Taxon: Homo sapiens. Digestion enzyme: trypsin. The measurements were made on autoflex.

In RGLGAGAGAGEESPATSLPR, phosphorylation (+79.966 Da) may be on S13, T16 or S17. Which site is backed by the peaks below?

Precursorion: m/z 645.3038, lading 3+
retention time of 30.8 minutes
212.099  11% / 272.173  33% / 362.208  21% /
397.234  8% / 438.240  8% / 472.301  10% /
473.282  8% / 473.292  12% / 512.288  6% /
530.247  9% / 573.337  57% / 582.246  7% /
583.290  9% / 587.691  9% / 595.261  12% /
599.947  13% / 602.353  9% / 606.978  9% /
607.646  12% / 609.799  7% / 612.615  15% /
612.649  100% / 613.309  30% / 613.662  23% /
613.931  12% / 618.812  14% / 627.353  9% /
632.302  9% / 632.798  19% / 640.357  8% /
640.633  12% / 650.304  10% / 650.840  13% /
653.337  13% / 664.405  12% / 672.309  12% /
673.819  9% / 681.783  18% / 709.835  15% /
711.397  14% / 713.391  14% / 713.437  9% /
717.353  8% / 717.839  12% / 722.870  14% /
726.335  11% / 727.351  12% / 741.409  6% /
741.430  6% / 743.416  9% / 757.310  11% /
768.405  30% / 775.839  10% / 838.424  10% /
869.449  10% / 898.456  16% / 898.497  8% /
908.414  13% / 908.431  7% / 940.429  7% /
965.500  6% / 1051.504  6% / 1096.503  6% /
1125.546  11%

y5 at 573.337 and y7 at 741.430 can be matched with the modification on S13, but not with it on T16. For y5 at 573.337 and y7 at 741.430, S13 gives a match and placement on S17 gives none. Answer: S13 (RGLGAGAGAGEES(+79.97)PATSLPR).

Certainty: very high
Identified fragments: 272.173 -> y2 | 573.337 -> y5 | 741.430 -> y7 | 908.431 -> y8 | 775.839 -> y16^2+ | 512.288 -> b6 | 640.357 -> b8 | 711.397 -> b9 | 768.405 -> b10 | 627.353 -> y6-NH3 | 362.208 -> y7-H2O^2+ | 1125.546 -> y11-H3PO4 | 438.240 -> b5-NH3 | 632.302 -> b15-H3PO4^2+ | 726.335 -> b17-H3PO4^2+ | 612.649 -> parent-H3PO4^3+